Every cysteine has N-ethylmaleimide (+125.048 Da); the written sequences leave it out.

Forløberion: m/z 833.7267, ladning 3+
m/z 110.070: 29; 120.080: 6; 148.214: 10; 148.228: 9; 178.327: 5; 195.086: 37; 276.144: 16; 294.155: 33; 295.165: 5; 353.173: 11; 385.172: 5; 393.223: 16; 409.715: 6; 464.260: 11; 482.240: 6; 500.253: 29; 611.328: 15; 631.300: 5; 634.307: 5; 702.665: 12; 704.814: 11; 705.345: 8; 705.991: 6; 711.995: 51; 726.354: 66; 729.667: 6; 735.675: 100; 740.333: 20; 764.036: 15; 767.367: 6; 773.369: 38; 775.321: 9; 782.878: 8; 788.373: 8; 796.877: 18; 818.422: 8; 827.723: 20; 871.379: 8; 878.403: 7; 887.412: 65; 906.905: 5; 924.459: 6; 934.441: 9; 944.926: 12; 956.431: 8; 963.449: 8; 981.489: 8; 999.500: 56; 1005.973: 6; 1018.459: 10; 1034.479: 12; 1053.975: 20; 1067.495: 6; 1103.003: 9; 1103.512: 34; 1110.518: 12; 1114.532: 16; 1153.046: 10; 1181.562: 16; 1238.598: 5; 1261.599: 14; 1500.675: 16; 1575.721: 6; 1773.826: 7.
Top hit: HGVVAFDPTGEQFDPNRHEALY
Confidence: secure
Lower-ranked matches: -
PTMs: none | Elemental formula: C112H159N31O35 | Calculated monoisotopic mass: 2498.1615 Da | Precursor error: -1.3 ppm | Backbone bonds with an ion: 16 of 21 | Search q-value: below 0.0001
Matched peaks:
immonium H	110.070
immonium F	120.080
b2	195.086
b3-H2O	276.144
b3	294.155
y2	295.165
int(PTGE)	385.172
b4	393.223
b5	464.260
b10-H2O++	482.240
y8++	500.253
b6	611.328
y10++	631.300
int(PNRHE)	634.307
int(PNRHEA)	705.345
b7	726.354
y13++	788.373
p-H2O+++	827.723
y15-H2O++	878.403
y15++	887.412
b9	924.459
b17++	934.441
y16++	944.926
b10	981.489
y8	999.500
y17++	1018.459
y18++	1053.975
b19++	1067.495
b20++	1103.003
y19++	1103.512
b11	1110.518
y9	1114.532
y20++	1153.046
y21++	1181.562
b12	1238.598
y10	1261.599
b14	1500.675
y13	1575.721
y15	1773.826

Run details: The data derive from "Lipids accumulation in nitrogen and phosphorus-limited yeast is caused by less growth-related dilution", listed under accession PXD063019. Organisms in this study: Yarrowia lipolytica and Rhodotorula toruloides. Digestion was done with trypsin. Fragmentation was done with HCD.